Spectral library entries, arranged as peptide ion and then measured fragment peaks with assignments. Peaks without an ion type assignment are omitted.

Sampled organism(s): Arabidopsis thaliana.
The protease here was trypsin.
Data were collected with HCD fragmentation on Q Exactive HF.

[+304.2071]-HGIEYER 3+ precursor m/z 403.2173
102.055	13	imm E
110.072	86	imm H
112.087	7	imm R-NH3
136.076	18	imm Y
143.118	32	int. GI-CO
158.093	15	y(1)-NH3
171.113	9	int. GI
175.119	64	y(1)
215.139	3	int. IE-CO
221.640	100	b(1)++
243.134	3	int. IE
250.151	22	b(2)++
265.118	20	int. EY-CO
275.103	6	int. EY-H2O
286.151	3	y(2)-H2O
287.135	14	y(2)-NH3
293.113	11	int. EY
300.155	6	int. GIE
304.161	10	y(2)
305.214	35	tag ion
371.214	3	b(4)++
414.278	15	a(1)
442.273	19	b(1)
450.198	8	y(3)-NH3
467.225	32	y(3)
499.295	37	b(2)
578.257	16	y(4)-H2O
596.268	48	y(4)
709.351	11	y(5)
766.372	31	y(6)
Posterior probability: 99%